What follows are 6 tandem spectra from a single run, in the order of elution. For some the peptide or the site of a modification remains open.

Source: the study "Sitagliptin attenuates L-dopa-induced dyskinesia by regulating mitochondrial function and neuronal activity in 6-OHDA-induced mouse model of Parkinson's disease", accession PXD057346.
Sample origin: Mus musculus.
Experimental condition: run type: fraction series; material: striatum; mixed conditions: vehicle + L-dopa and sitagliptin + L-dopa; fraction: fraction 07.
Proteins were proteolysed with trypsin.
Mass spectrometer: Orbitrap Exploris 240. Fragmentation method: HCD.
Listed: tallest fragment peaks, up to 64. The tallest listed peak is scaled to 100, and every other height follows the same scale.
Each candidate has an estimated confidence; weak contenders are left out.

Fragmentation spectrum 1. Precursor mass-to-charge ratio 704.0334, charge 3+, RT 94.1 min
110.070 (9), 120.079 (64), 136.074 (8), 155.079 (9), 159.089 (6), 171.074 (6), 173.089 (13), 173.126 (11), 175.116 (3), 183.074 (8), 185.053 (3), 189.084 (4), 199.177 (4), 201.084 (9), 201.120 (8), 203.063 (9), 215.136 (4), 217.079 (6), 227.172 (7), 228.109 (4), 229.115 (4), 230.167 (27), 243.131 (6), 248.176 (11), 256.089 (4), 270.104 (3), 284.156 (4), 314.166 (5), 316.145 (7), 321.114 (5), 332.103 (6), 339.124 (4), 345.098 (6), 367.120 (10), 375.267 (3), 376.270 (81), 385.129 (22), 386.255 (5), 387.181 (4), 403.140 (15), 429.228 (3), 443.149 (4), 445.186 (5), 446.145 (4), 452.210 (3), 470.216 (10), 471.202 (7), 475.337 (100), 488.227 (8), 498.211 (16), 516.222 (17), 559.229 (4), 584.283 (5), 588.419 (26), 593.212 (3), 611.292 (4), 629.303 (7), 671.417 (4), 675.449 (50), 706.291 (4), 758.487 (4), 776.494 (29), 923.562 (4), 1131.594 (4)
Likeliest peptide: EASDIILTDDNFTSIVK(+229.16)
Assignment confidence: firm, 99%
Labelled peaks:
110.070 9 ?
120.079 64 immonium F
136.074 8 ?
155.079 9 ?
159.089 6 ?
171.074 6 TS-18 internal
173.089 13 a2
173.126 11 SI-28 internal
175.116 3 ?
183.074 8 b2-18
185.053 3 SD-18 internal
189.084 4 TS internal
199.177 4 II-28 internal
201.084 9 b2
201.120 8 SI internal
203.063 9 SD internal
215.136 4 LT internal
217.079 6 TD internal
227.172 7 II internal
228.109 4 ?
229.115 4 DI internal
230.167 27 tag ion
243.131 6 ?
248.176 11 ?
256.089 4 ?
270.104 3 b3-18
284.156 4 ?
314.166 5 ?
316.145 7 SDI internal
321.114 5 ?
332.103 6 TDD internal
339.124 4 ?
345.098 6 DDN internal
367.120 10 ?
375.267 3 ?
376.270 81 y1
385.129 22 b4-18
386.255 5 ?
387.181 4 ASDI internal
403.140 15 b4
429.228 3 SDII internal
443.149 4 ?
445.186 5 LTDD internal
446.145 4 TDDN internal
452.210 3 ?
470.216 10 ?
471.202 7 ?
475.337 100 y2
488.227 8 a5
498.211 16 b5-18
516.222 17 b5
559.229 4 ?
584.283 5 ?
588.419 26 y3
593.212 3 ?
611.292 4 b6-18
629.303 7 b6
671.417 4 ?
675.449 50 y4
706.291 4 ?
758.487 4 y5-18
776.494 29 y5
923.562 4 y6
1131.594 4 ?

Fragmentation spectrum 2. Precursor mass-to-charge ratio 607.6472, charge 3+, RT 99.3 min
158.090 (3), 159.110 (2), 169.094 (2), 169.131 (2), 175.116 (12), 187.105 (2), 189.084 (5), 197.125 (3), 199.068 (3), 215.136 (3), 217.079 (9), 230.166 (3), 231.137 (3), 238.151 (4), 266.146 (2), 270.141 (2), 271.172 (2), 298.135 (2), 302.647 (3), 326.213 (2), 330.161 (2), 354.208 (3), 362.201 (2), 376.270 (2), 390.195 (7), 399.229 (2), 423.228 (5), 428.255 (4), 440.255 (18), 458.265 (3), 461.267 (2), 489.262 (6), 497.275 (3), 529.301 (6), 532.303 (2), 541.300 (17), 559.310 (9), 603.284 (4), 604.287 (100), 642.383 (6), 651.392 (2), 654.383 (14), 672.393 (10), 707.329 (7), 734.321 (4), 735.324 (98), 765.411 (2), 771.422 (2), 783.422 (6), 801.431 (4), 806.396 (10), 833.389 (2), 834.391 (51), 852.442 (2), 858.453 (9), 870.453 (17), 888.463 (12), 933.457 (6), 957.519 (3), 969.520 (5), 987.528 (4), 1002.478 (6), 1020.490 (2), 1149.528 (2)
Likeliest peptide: (+229.16)-C(+57.02)VDMVVSELTST(-18.01)IR
Assignment confidence: fair, 75%
Other contenders: (+229.16)-C(+57.02)VDMVVSELTS(-18.01)TIR - speculative, 10%
Labelled peaks, assuming the first:
158.090 3 y1-17
159.110 2 VS-28 internal
169.094 2 VS-18 internal
169.131 2 T(-18.01)I-28 internal
175.116 12 y1
187.105 2 VS internal
189.084 5 TS internal
197.125 3 T(-18.01)I internal
199.068 3 SE-18 internal
215.136 3 LT internal
217.079 9 SE internal
230.166 3 tag ion
231.137 3 ?
238.151 4 ?
266.146 2 ?
270.141 2 ?
271.172 2 y2-17
298.135 2 ?
302.647 3 ?
326.213 2 ?
330.161 2 SEL internal
354.208 3 y3-17
362.201 2 a1
376.270 2 ?
390.195 7 b1
399.229 2 ?
423.228 5 ?
428.255 4 ?
440.255 18 y4-18
458.265 3 y4
461.267 2 a2
489.262 6 b2
497.275 3 ?
529.301 6 ?
532.303 2 ?
541.300 17 y5-18
559.310 9 y5
603.284 4 ?
604.287 100 b3
642.383 6 ?
651.392 2 ?
654.383 14 y6-18
672.393 10 y6
707.329 7 a4
734.321 4 ?
735.324 98 b4
765.411 2 ?
771.422 2 ?
783.422 6 y7-18
801.431 4 y7
806.396 10 a5
833.389 2 ?
834.391 51 b5
852.442 2 ?
858.453 9 ?
870.453 17 y8-18
888.463 12 y8
933.457 6 b6
957.519 3 ?
969.520 5 y9-18
987.528 4 y9
1002.478 6 b7-18
1020.490 2 b7
1149.528 2 b8

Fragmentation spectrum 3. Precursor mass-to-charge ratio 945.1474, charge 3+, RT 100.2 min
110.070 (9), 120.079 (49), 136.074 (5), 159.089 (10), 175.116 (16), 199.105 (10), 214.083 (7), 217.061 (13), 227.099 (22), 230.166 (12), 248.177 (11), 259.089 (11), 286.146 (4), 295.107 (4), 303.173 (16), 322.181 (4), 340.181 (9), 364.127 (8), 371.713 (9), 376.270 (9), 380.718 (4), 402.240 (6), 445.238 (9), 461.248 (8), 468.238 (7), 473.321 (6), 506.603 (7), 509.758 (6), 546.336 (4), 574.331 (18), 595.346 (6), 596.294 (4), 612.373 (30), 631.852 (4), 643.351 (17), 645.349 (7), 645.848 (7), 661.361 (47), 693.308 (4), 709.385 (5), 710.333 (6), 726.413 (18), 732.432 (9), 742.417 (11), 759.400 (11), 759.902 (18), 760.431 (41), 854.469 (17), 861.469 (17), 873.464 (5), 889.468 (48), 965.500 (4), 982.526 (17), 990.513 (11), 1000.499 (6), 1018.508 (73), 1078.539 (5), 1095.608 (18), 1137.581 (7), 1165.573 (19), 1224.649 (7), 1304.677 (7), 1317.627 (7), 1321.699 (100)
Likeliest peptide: (+229.16)-SGSLSVEEFM(+15.99)SLPELQQNPLVQR
Assignment confidence: firm, 99%
Labelled peaks:
110.070 9 ?
120.079 49 immonium F
136.074 5 ?
159.089 10 ?
175.116 16 y1
199.105 10 PE-28 internal
214.083 7 ?
217.061 13 ?
227.099 22 PE internal
230.166 12 tag ion
248.177 11 ?
259.089 11 EE internal
286.146 4 y2-17
295.107 4 FM(+15.99) internal
303.173 16 y2
322.181 4 ?
340.181 9 LPE internal
364.127 8 ?
371.713 9 ?
376.270 9 ?
380.718 4 ?
402.240 6 y3
445.238 9 ?
461.248 8 b3
468.238 7 PELQ internal
473.321 6 ?
506.603 7 ?
509.758 6 ?
546.336 4 a4
574.331 18 b4
595.346 6 y5-17
596.294 4 PELQQ internal
612.373 30 y5
631.852 4 ?
643.351 17 b5-18
645.349 7 ?
645.848 7 ?
661.361 47 b5
693.308 4 ?
709.385 5 y6-17
710.333 6 PELQQN internal
726.413 18 y6
732.432 9 a6
742.417 11 b6-18
759.400 11 ?
759.902 18 ?
760.431 41 b6
854.469 17 y7
861.469 17 a7
873.464 5 ?
889.468 48 b7
965.500 4 y8-17
982.526 17 y8
990.513 11 a8
1000.499 6 b8-18
1018.508 73 b8
1078.539 5 ?
1095.608 18 y9
1137.581 7 a9
1165.573 19 b9
1224.649 7 y10
1304.677 7 y11-17
1317.627 7 ?
1321.699 100 y11

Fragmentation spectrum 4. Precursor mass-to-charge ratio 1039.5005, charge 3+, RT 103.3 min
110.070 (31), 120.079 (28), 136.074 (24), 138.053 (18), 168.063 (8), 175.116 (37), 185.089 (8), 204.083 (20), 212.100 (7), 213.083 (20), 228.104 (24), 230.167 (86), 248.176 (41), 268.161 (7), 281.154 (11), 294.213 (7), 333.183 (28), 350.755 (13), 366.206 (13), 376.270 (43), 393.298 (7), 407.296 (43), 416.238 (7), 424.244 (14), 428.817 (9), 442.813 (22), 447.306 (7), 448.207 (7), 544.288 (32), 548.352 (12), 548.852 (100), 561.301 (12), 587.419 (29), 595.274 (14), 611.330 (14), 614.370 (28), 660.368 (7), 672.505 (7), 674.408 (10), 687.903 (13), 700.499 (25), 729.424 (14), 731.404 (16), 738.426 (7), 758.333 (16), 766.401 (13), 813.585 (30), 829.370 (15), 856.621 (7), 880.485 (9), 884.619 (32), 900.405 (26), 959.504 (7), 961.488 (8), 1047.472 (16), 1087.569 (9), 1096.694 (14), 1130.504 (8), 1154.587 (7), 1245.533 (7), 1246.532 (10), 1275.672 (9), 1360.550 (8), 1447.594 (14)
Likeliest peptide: (+229.16)-K(+229.16)ILAPDMFTESDDM(+15.99)FAAYFDSAR at M+1
Assignment confidence: firm, 99%
Labelled peaks:
110.070 31 ?
120.079 28 immonium F
136.074 24 immonium Y
138.053 18 ?
168.063 8 ?
175.116 37 y1
185.089 8 PD-28 internal
204.083 20 ?
212.100 7 ?
213.083 20 PD internal
228.104 24 ?
230.167 86 tag ion
248.176 41 ?
268.161 7 ?
281.154 11 ?
294.213 7 b1(2+)
333.183 28 y3
350.755 13 b2(2+)
366.206 13 ?
376.270 43 ?
393.298 7 ?
407.296 43 b3(2+)
416.238 7 ?
424.244 14 ?
428.817 9 ?
442.813 22 b4(2+)
447.306 7 ?
448.207 7 y4
544.288 32 ?
548.352 12 ?
548.852 100 b6(2+)
561.301 12 ?
587.419 29 b1
595.274 14 y5
611.330 14 ?
614.370 28 b7(2+)
660.368 7 ?
672.505 7 a2
674.408 10 ?
687.903 13 b8(2+)
700.499 25 b2
729.424 14 b9-18(2+)
731.404 16 ?
738.426 7 b9(2+)
758.333 16 y6
766.401 13 ?
813.585 30 b3
829.370 15 y7
856.621 7 a4
880.485 9 ?
884.619 32 b4
900.405 26 y8
959.504 7 ?
961.488 8 b13(2+)
1047.472 16 y9
1087.569 9 ?
1096.694 14 b6
1130.504 8 y10-64
1154.587 7 ?
1245.533 7 y11-64
1246.532 10 y11-64 isotope
1275.672 9 ?
1360.550 8 y12-64
1447.594 14 y13-64

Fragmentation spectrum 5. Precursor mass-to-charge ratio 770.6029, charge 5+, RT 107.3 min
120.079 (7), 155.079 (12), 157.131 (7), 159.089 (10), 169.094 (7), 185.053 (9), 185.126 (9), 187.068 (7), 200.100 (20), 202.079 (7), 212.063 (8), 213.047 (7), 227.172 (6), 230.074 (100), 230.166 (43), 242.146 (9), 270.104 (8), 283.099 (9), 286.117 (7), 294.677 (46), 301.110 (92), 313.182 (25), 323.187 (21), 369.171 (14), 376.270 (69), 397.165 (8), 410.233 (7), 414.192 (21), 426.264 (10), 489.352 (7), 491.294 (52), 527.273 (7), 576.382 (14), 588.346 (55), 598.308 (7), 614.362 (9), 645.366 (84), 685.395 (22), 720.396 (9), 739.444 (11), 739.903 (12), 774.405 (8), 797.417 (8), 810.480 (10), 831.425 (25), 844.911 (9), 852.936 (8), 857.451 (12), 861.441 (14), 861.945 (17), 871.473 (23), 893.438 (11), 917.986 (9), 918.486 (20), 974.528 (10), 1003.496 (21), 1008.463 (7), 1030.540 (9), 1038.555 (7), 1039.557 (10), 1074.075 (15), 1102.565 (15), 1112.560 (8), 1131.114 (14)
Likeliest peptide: DNALLAQLIQDK(+229.16)LDAYK(+229.16)ADDPTM(+15.99)GEGPDK(+229.16)
Assignment confidence: good, 85%
Labelled peaks:
120.079 7 ?
155.079 12 GP internal
157.131 7 AL-28 internal
159.089 10 ?
169.094 7 ?
185.053 9 ?
185.126 9 AL internal
187.068 7 DA internal
200.100 20 AQ internal
202.079 7 a2
212.063 8 b2-18
213.047 7 b2-17
227.172 6 LL internal
230.074 100 b2
230.166 43 tag ion
242.146 9 QL internal
270.104 8 GPD internal
283.099 9 b3-18
286.117 7 ?
294.677 46 y3(2+)
301.110 92 b3
313.182 25 LAQ internal
323.187 21 y4(2+)
369.171 14 ?
376.270 69 y1
397.165 8 b4-17
410.233 7 ?
414.192 21 b4
426.264 10 LLAQ internal
489.352 7 ?
491.294 52 y2
527.273 7 b5
576.382 14 ?
588.346 55 y3
598.308 7 b6
614.362 9 ?
645.366 84 y4
685.395 22 ?
720.396 9 ?
739.444 11 ?
739.903 12 ?
774.405 8 y5
797.417 8 ?
810.480 10 ?
831.425 25 y6
844.911 9 ?
852.936 8 ?
857.451 12 ?
861.441 14 ?
861.945 17 ?
871.473 23 ?
893.438 11 ?
917.986 9 b15-17(2+)
918.486 20 ?
974.528 10 ?
1003.496 21 ?
1008.463 7 ?
1030.540 9 ?
1038.555 7 ?
1039.557 10 ?
1074.075 15 ?
1102.565 15 ?
1112.560 8 y9-64
1131.114 14 ?

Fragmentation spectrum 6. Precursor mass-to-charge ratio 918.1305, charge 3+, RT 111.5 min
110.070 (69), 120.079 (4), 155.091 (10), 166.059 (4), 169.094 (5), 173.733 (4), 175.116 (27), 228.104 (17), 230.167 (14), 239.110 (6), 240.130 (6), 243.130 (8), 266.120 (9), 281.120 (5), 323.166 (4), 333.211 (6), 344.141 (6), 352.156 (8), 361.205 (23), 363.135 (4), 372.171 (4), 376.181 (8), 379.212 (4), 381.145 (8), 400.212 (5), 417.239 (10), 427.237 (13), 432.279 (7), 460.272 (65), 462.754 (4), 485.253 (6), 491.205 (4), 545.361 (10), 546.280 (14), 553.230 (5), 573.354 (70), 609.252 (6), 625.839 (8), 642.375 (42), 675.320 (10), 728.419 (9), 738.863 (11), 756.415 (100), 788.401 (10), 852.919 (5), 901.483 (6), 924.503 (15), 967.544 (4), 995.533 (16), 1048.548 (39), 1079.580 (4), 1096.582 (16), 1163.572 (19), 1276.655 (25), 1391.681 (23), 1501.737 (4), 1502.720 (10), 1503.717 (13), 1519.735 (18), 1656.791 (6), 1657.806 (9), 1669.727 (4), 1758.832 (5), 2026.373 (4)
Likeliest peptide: (+229.16)-MVIS(-18.01)NPAATHQDIDFLIEEIER
Assignment confidence: good, 90%
Labelled peaks:
110.070 69 immonium H
120.079 4 immonium F
155.091 10 ?
166.059 4 ?
169.094 5 PA internal
173.733 4 ?
175.116 27 y1
228.104 17 ?
230.167 14 tag ion
239.110 6 TH internal
240.130 6 PAA internal
243.130 8 IE internal
266.120 9 HQ internal
281.120 5 S(-18.01)NP internal
323.166 4 ?
333.211 6 a1
344.141 6 DID internal
352.156 8 S(-18.01)NPA internal
361.205 23 b1
363.135 4 ?
372.171 4 IEE internal
376.181 8 IDF internal
379.212 4 ?
381.145 8 HQD internal
400.212 5 y3-17
417.239 10 y3
427.237 13 ?
432.279 7 a2
460.272 65 b2
462.754 4 ?
485.253 6 LIEE internal
491.205 4 DIDF internal
545.361 10 a3
546.280 14 y4
553.230 5 ?
573.354 70 b3
609.252 6 ?
625.839 8 ?
642.375 42 b4
675.320 10 y5
728.419 9 a5
738.863 11 b12(2+)
756.415 100 b5
788.401 10 y6
852.919 5 b14(2+)
901.483 6 y7
924.503 15 b7
967.544 4 a8
995.533 16 b8
1048.548 39 y8
1079.580 4 ?
1096.582 16 b9
1163.572 19 y9
1276.655 25 y10
1391.681 23 y11
1501.737 4 y12-18
1502.720 10 y12-17
1503.717 13 y12-17 isotope
1519.735 18 y12
1656.791 6 y13
1657.806 9 y13 isotope
1669.727 4 ?
1758.832 5 ?
2026.373 4 ?